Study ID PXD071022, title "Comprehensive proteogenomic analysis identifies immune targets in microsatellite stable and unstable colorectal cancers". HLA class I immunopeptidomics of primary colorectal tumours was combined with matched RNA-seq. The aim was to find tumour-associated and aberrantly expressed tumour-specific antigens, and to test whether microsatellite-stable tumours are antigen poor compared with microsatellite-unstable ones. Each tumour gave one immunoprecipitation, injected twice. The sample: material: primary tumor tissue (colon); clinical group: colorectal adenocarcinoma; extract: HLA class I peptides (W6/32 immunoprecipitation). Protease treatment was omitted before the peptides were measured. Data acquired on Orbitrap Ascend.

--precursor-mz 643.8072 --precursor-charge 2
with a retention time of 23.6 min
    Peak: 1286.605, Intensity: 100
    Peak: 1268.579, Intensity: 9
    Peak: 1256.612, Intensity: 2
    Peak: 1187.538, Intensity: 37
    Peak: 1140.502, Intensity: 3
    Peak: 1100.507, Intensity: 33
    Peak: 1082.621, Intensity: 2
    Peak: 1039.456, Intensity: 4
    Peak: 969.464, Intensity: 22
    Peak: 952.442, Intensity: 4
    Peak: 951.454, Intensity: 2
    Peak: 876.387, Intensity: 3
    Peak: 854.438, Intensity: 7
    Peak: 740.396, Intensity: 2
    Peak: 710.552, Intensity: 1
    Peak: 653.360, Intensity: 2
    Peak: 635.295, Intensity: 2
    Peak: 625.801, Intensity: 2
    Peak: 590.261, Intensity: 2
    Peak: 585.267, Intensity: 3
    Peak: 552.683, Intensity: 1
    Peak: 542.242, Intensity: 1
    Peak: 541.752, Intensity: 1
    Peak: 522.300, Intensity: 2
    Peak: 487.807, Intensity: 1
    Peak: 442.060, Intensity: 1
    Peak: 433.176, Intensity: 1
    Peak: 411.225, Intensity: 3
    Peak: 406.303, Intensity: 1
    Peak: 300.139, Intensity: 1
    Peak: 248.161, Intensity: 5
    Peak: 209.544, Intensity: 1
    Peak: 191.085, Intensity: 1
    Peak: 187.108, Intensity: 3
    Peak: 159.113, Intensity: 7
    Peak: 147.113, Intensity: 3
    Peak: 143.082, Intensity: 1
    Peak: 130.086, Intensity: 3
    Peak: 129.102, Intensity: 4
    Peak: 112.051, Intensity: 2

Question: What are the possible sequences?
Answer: VSMDNSNKYTK
Match probability: 99%

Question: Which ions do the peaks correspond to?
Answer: 129.10 is y1-H2O, 130.09 is y1-NH3, 147.11 is y1, 159.11 is a2, 187.11 is b2, 248.16 is y2, 300.14 is b3-H2O, 411.23 is y3, 433.18 is b4, 541.75 is y9-H2O++, 542.24 is y9-NH3++, 585.27 is y10-H2O++, 635.30 is precursor-NH3++, 653.36 is y5, 740.40 is y6, 854.44 is y7, 876.39 is b8, 951.45 is y8-H2O, 952.44 is y8-NH3, 969.46 is y8, 1039.46 is b9, 1100.51 is y9, 1140.50 is b10, 1187.54 is y10, 1286.61 is precursor